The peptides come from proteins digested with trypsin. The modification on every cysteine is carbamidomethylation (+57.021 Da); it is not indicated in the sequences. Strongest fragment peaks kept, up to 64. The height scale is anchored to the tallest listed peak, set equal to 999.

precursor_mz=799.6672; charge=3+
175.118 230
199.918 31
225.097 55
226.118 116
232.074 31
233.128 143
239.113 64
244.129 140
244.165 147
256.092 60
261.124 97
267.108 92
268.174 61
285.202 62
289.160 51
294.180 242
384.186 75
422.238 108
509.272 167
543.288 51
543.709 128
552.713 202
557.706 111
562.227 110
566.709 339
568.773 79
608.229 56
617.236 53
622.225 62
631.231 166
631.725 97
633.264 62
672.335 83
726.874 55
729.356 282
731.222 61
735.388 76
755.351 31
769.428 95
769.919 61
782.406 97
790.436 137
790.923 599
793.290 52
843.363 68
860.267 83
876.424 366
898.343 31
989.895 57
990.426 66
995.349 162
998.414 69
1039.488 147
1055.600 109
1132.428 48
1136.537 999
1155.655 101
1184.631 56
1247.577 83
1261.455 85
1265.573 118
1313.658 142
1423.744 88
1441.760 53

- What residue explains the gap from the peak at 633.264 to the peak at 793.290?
  Peak-to-peak difference 160.026; matches cysteine (C) with carbamidomethylation, residue mass 160.031.

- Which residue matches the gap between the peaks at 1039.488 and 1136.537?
  The gap amounts to 97.049; the matching residue is proline (P) at residue mass 97.053.

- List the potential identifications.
  GTDKCACSN[Deamidated]HEPYFGYSGAFK
Estimated confidence: 0.95
Close rivals: none found

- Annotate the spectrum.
  232.074 is internal-CA, 233.128 is internal-PY-28, 239.113 is internal-HE-28, 244.129 is internal-DK, 256.092 is b3-18, 261.124 is internal-PY, 267.108 is internal-HE, 294.180 is y2, 384.186 is b4-18, 422.238 is y4, 509.272 is y5, 557.706 is b10-18^2+, 562.227 is b5, 566.709 is b10^2+, 568.773 is y10^2+, 622.225 is b11-18^2+, 631.231 is b11^2+, 633.264 is b6, 672.335 is y6, 729.356 is y7, 793.290 is b7, 876.424 is y8, 989.895 is y17-17^2+, 995.349 is b9, 1039.488 is y9, 1136.537 is y10, 1247.577 is y11-18, 1261.455 is b11, 1265.573 is y11

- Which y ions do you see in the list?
  y2, y4, y5, y6, y7, y8, y9, y10 and y11.

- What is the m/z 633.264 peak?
  The peak at m/z 633.264 is the ion b6, which here means the first 6 residues (GTDKCA), charge 1+.

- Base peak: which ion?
  mz=1136.537; ion=y10; description=the last 10 residues (PYFGYSGAFK), charge 1+